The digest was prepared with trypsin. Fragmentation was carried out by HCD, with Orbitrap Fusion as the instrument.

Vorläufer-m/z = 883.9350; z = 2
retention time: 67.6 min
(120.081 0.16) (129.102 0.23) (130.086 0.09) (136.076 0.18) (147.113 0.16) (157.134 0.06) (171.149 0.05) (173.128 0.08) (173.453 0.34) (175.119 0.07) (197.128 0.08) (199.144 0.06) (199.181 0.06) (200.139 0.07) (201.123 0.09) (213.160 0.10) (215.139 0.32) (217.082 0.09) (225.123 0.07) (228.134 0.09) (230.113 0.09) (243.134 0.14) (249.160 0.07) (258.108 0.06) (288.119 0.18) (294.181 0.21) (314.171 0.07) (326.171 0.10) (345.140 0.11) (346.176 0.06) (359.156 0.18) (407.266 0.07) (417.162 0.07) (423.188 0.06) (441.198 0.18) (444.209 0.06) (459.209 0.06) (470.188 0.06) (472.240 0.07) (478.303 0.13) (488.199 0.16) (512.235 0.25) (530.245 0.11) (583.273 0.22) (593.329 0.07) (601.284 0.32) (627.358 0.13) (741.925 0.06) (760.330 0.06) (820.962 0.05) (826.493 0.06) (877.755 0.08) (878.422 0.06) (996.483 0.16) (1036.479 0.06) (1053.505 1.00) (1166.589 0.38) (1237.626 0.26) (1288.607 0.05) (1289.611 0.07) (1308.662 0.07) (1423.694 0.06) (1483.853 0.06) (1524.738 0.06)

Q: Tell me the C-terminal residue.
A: Lysine, i.e. K.

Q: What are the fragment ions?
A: 147.113 -> y1, 294.181 -> y2, 407.266 -> y3, 478.303 -> y4, 593.329 -> y5, 996.483 -> y9, 1053.505 -> y10, 1166.589 -> y11, 1237.626 -> y12, 1308.662 -> y13, 1423.694 -> y14, 1524.738 -> y15, 243.134 -> b2, 459.209 -> b4, 530.245 -> b5, 601.284 -> b6, 129.102 -> y1-H2O, 130.086 -> y1-NH3, 1036.479 -> y10-NH3, 225.123 -> b2-H2O, 326.171 -> b3-H2O, 441.198 -> b4-H2O, 512.235 -> b5-H2O, 583.273 -> b6-H2O, 215.139 -> a2, 217.082 -> internal TD, 258.108 -> internal DAA, 288.119 -> internal TDA, 359.156 -> internal TDAA, 120.081 -> immonium F

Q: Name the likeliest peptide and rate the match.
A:
  EITDAAIGNGTMDAIFK | very strong, 99%

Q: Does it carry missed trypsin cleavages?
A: No site was missed.